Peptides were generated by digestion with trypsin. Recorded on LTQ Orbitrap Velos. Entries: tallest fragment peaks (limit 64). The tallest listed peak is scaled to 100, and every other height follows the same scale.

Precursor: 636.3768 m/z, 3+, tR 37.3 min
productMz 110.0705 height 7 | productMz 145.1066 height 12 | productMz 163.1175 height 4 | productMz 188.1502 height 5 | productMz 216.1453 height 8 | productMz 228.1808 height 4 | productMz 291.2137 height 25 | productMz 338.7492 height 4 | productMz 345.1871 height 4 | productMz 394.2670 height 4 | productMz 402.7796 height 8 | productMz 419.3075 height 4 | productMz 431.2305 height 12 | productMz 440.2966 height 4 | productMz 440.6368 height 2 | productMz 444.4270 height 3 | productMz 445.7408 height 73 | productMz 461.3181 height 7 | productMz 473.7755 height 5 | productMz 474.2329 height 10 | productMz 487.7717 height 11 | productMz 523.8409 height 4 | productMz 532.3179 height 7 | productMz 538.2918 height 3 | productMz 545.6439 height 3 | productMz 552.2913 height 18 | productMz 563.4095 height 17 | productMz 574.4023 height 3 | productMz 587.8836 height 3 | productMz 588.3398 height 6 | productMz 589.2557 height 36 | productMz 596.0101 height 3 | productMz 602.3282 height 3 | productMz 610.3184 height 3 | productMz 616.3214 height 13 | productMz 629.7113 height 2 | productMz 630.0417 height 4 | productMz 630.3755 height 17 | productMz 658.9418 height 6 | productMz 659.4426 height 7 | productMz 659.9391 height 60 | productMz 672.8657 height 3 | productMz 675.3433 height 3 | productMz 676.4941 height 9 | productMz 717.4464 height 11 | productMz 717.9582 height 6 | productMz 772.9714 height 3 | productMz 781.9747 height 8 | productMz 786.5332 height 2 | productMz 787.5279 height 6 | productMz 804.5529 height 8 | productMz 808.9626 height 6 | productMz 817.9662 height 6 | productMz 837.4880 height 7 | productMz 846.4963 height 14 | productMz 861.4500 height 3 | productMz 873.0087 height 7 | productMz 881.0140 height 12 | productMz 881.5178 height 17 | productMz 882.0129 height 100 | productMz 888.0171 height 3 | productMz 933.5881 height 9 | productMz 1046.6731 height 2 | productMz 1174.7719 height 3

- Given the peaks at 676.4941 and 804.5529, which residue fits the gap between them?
  Peak-to-peak difference 128.0588; matches glutamine (Q), residue mass 128.0586.

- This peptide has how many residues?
  Number of residues: 11.

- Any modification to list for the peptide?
  Yes, it is modified: an iTRAQ 4-plex tag on the N-terminus, an iTRAQ 4-plex tag on K5, an iTRAQ 4-plex tag on K10 and an iTRAQ 4-plex tag on K11.

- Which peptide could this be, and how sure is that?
  [iTRAQ4plex]-AEEDK[iTRAQ4plex]LEQIK[iTRAQ4plex]K[iTRAQ4plex] (confidence 99%)

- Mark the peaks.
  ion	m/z
y7 2+	659.9391
b4	589.2557
y1	291.2137
b7 2+	552.2913
prec-H2O 3+	630.3755
y2	563.4095
y10 2+	846.4963
b8 2+	616.3214
b5 2+	431.2305
cleaved tag	145.1066
b6 2+	487.7717
y8 2+	717.4464
b3	474.2329
y5	933.5881
y3	676.4941
y4	804.5529
y4 2+	402.7796
y9 2+	781.9747
b1	216.1453
y10-H2O 2+	837.4880
b10 2+	808.9626
y4-NH3	787.5279
y8 2+ isotope	717.9582
a1	188.1502
b2	345.1871
y4-NH3 2+	394.2670
y3 2+	338.7492
y6 2+	523.8409
b5	861.4500
y9-H2O 2+	772.9714
b9 2+	672.8657
y6	1046.6731
y4-H2O	786.5332